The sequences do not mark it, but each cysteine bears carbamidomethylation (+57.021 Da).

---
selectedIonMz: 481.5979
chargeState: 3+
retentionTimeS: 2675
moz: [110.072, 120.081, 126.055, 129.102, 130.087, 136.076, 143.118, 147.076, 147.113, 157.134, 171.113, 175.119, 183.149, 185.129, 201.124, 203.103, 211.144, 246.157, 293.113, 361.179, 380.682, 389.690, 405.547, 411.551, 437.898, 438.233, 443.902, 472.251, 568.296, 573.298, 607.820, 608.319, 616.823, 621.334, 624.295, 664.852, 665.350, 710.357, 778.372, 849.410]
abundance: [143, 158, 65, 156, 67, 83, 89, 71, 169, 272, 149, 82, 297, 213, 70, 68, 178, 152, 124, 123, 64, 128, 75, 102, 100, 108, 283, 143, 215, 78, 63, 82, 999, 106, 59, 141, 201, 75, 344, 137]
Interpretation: LPPPNTLHTPEAR
Confidence: 99%
Lower-ranked matches: n/a
Formula: C64H103N19O19 | Monoisotopic mass: 1441.7678 Da | Matched intensity: 50% | Backbone bonds with an ion: 8 of 12 | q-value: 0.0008 | From protein: Lysine--tRNA ligase (WBGene00106999, A0A2A6B4U5) | Species: Pristionchus pacificus
Labelled peaks: y1 (175.119) | y2 (246.157) | y4 (472.251) | y5 (573.298) | y6 (710.357) | y10²⁺ (568.296) | y11²⁺ (616.823) | y11³⁺ (411.551) | y12²⁺ (665.350) | y12³⁺ (443.902) | b2 (211.144) | y11-H2O²⁺ (607.820) | a2 (183.149) | imm(H) (110.072) | y11-H2O²⁺+i (608.319)

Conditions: Species listed for the study: Caenorhabditis briggsae and Pristionchus pacificus. Recorded for this sample: material: whole animals (gravid adults); genotype: wild type; treatment: IgG control (rabbit IgG); time: adult; extract: immunoprecipitation. The sample was digested using trypsin. Acquired on Q Exactive Plus with HCD.